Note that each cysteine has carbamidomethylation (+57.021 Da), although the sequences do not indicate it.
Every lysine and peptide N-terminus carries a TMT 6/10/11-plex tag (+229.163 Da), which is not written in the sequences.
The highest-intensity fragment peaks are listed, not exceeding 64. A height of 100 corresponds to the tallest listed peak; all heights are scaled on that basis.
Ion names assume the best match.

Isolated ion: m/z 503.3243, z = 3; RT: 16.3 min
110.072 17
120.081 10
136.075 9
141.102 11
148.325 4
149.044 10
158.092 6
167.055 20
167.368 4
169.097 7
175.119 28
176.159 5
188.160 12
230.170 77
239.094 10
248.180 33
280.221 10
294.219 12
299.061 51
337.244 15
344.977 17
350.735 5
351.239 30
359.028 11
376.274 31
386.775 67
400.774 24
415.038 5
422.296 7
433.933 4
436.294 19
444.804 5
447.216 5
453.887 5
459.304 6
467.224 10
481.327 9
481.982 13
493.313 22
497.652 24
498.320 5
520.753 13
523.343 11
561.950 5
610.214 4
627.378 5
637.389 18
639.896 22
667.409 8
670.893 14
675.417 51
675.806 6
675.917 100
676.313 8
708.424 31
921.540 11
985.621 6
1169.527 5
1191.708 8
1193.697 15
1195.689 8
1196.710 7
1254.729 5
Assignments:
  376.27 y(1)
  523.34 y(2)
  637.39 y(3)
  708.42 y(4)
  921.54 y(6)
  294.22 b(1)(2+)
  351.24 b(2)(2+)
  400.77 b(3)(2+)
  436.29 b(4)(2+)
  985.62 b(5)
  493.31 b(5)(2+)
  497.65 precursor-NH3(3+)
  120.08 imm(F)
  230.17 whole tag
Candidate: KNVANFK, very strong
Modified residues: only the fixed ones
Formula: C61[13C]12H121N14[15N]3O16
Monoisotopic mass: 1506.9491 Da
Matched intensity: 32%
Cleavages seen: 6 of 6
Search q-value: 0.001
Source protein: Histone deacetylase 1 (HDAC1, P56517)
Position in protein: 432-438

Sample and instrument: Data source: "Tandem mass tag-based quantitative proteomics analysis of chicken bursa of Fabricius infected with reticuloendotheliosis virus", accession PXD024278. Taxonomy: Gallus gallus. Conditions of this sample: strain: specific-pathogen-free chicken; material: bursa of Fabricius; fraction: 8. Digestion was done with trypsin. Instrument = Q Exactive Plus; fragmentation = HCD.